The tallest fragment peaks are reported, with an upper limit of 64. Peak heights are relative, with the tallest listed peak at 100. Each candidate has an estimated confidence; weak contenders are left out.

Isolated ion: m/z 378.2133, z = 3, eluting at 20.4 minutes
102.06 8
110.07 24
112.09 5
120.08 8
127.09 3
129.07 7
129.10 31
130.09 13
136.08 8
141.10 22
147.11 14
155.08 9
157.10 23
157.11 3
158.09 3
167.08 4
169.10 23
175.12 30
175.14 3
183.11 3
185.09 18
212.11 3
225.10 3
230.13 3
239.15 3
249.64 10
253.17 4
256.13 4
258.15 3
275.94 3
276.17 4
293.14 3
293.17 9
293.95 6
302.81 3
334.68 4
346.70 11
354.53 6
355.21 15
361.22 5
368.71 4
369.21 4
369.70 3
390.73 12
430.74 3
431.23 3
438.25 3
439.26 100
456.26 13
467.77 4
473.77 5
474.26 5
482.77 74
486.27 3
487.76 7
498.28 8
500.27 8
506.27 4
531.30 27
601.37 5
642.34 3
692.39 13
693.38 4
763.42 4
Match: APSPAPRPPSR 99%
Modified residues: none
Molecular formula: C49H81N17O14
Theoretical neutral mass: 1131.6149 Da
Matched intensity: 63%
Bonds covered: 7 of 10
Residues whose order the peaks leave open: P6-R7, P8-S10
Fragment matches: {"175.12": "y1", "456.26": "y4", "355.21": "y6++", "390.73": "y7++", "439.26": "y8++", "293.17": "y8+++", "482.77": "y9++", "531.30": "y10++", "354.53": "y10+++", "169.10": "b2", "256.13": "b3", "157.11": "y1-H2O", "158.09": "y1-NH3", "438.25": "y4-H2O", "692.39": "y6-NH3", "346.70": "y6-NH3++", "763.42": "y7-NH3", "430.74": "y8-NH3++", "473.77": "y9-H2O++", "474.26": "y9-NH3++", "141.10": "a2", "157.10": "int(PS-CO)", "167.08": "int(PS-H2O)", "185.09": "int(PS)", "112.09": "immonium R-NH3"}

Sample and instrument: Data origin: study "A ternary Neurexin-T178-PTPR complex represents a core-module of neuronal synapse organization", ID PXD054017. Species in the dataset: Mus musculus and Rattus norvegicus. Enzymatic digestion was performed using trypsin. How were the ions fragmented? By HCD.